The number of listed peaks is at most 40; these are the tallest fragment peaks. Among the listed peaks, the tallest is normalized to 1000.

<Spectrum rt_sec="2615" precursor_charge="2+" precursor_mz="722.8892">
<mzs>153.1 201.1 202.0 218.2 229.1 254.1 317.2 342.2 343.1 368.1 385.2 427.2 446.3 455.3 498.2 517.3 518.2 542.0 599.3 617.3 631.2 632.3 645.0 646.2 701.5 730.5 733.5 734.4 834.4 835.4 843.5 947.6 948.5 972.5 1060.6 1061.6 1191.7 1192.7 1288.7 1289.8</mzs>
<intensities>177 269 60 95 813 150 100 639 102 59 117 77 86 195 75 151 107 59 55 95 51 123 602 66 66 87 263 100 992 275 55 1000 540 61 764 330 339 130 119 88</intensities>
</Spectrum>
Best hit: (carb)-IPMIITTDAEVAK, favoured
Peaks accounted for: 218.2 is y2, 317.2 is y3, 446.3 is y4, 517.3 is y5, 632.3 is y6, 733.5 is y7, 834.4 is y8, 947.6 is y9, 1060.6 is y10, 1191.7 is y11, 1288.7 is y12, 645.0 is y12^2, 254.1 is b2, 385.2 is b3, 498.2 is b4, 201.1 is y2-NH3, 734.4 is y7 13C, 835.4 is y8 13C, 948.5 is y9 13C, 1061.6 is y10 13C, 1192.7 is y11 13C, 1289.8 is y12 13C

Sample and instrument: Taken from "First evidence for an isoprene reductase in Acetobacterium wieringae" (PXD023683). Experimental condition: organism: enrichment culture (Acetobacterium wieringae and Comamonas sp.); material: cells; medium: H2/bicarbonate minimal medium; treatment: isoprene; time: 10 days. Enzyme: trypsin. Fragmentation was carried out by HCD, with Orbitrap Fusion Lumos as the instrument. Fragment masses are of low resolution, good to about 0.5 m/z.